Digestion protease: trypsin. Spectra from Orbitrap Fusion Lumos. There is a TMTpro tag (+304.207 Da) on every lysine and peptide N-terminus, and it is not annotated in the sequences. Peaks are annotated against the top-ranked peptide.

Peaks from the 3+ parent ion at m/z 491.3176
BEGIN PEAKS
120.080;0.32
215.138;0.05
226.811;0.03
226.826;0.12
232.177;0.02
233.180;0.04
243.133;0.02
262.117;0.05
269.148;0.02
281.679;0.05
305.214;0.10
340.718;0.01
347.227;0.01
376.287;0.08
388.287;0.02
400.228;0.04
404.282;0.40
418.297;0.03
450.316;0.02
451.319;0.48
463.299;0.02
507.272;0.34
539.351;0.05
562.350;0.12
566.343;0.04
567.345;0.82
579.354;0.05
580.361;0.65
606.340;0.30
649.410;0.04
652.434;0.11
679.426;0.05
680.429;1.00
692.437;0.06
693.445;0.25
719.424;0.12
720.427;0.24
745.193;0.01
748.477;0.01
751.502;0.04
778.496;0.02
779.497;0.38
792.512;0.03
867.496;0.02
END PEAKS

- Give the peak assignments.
  y1 (451.319), y2 (580.361), y3 (693.445), y3(2+) (347.227), y4 (792.512), b1 (404.282), b2 (567.345), b3 (680.429), b4 (779.497), y2-18 (562.350), y2-18(2+) (281.679), a1 (376.287), a2 (539.351), a3 (652.434), a4 (751.502), int IE-28 (215.138), int IE (243.133), cleaved tag (305.214)

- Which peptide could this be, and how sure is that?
  VYLVIEK - 0.99